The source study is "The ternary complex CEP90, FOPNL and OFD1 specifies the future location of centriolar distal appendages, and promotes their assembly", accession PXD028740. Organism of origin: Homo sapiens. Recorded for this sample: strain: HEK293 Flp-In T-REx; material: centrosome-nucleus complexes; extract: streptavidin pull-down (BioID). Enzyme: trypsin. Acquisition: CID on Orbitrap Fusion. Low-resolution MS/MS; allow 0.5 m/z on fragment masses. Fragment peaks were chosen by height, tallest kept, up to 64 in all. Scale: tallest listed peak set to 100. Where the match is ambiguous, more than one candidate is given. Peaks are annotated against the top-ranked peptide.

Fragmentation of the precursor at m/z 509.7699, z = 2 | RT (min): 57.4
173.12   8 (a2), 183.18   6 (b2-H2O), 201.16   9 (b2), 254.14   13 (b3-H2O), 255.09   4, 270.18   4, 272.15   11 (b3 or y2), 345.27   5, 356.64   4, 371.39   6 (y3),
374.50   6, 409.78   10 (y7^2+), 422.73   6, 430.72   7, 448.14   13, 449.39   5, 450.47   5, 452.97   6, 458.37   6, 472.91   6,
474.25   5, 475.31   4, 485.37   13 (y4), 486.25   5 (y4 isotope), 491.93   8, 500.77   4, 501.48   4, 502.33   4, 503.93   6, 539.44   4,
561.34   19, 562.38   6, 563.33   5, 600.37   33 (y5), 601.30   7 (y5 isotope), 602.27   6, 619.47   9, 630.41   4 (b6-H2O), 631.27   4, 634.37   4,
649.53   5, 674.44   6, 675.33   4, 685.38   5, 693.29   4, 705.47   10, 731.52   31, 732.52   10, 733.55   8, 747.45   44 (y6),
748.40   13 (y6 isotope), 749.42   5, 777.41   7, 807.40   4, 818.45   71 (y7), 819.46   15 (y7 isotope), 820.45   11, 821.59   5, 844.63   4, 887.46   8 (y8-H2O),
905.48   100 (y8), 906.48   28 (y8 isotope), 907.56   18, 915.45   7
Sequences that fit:
1. ISAFDNVPR [99%]
Modifications: none | Formula: C45H71N13O14 | Calculated monoisotopic mass: 1017.5243 Da | Precursor mass error: +0.9 ppm | Matched intensity: 56% | Backbone bonds with an ion: 6 of 8 | Source protein: Cell growth-regulating nucleolar protein (LYAR, Q9NX58) | Position in protein: 101-109 | Precursor neutral mass: 1017.525 Da | Termini: one end was not made by the enzyme